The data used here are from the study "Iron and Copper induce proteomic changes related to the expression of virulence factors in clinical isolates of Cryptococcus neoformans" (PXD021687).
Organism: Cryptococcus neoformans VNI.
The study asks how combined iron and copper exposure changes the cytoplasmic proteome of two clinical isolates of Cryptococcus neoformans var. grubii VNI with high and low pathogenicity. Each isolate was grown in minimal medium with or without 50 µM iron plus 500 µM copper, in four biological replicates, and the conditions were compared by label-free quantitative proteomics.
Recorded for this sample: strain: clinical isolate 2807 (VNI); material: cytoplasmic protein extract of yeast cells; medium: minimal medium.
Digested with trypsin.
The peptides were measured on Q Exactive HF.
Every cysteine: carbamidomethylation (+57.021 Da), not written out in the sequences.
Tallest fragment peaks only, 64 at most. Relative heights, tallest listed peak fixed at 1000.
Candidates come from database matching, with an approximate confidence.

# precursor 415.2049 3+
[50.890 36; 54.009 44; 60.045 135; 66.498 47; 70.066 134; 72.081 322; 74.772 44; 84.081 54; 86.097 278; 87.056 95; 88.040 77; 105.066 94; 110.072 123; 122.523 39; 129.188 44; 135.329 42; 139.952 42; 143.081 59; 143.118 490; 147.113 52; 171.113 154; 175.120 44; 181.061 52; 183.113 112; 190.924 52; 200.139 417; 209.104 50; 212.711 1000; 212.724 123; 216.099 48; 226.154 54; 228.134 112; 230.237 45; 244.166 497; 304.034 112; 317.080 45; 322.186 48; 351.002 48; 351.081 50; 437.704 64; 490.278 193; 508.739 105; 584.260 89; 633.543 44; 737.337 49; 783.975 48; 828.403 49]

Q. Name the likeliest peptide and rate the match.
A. NLAAHCSPAFR
Posterior probability: 99%
Next best: none found

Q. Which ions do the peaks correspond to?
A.
a2 200.139
immonium L/I 86.097
y4 490.278
immonium S 60.045
immonium P 70.066
immonium H 110.072
b2 228.134
y9^2+ 508.739
a1 87.056
y7^2+ 437.704
y6 737.337
y2 322.186
y1 175.120

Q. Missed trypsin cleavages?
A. The peptide contains none.

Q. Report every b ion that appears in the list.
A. b2.